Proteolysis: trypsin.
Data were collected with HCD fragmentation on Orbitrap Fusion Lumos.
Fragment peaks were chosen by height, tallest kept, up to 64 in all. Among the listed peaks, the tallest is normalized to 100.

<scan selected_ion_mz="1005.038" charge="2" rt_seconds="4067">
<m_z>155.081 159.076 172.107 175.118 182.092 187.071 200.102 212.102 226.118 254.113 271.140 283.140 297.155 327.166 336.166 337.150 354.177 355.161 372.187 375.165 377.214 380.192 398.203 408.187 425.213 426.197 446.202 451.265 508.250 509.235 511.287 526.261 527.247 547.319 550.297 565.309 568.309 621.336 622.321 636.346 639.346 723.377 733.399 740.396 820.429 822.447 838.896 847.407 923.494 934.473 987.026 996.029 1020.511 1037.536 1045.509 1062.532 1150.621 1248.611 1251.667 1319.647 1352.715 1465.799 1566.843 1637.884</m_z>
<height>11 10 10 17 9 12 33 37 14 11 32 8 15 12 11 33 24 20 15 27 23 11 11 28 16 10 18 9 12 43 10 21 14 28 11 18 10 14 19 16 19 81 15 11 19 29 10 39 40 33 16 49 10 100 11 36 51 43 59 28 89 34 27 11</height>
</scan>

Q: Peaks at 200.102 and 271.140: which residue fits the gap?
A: The difference is 71.038, which corresponds to alanine (A), residue mass 71.037.

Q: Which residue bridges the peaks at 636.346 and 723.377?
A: The residue matching the gap of 87.031 is serine (S), residue mass 87.032.

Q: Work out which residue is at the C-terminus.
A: It is arginine (R).

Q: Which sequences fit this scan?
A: QAATATLTTLNTVSANYLR (prob. 0.99)

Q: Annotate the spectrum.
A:
175.118	y(1)
451.265	y(3)
565.309	y(4)
636.346	y(5)
723.377	y(6)
822.447	y(7)
923.494	y(8)
1037.536	y(9)
1150.621	y(10)
1251.667	y(11)
1352.715	y(12)
1465.799	y(13)
733.399	y(13)++
1566.843	y(14)
1637.884	y(15)
200.102	b(2)
271.140	b(3)
372.187	b(4)
1020.511	y(9)-NH3
182.092	b(2)-H2O
254.113	b(3)-NH3
354.177	b(4)-H2O
355.161	b(4)-NH3
425.213	b(5)-H2O
426.197	b(5)-NH3
526.261	b(6)-H2O
527.247	b(6)-NH3
639.346	b(7)-H2O
740.396	b(8)-H2O
172.107	a(2)
996.029	precursor-H2O++
159.076	int SA

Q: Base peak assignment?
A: mz=1037.536; ion=y(9); description=the last 9 residues (NTVSANYLR), charge 1+

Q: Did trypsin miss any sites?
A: No site was missed.

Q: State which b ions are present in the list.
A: b2, b3 and b4.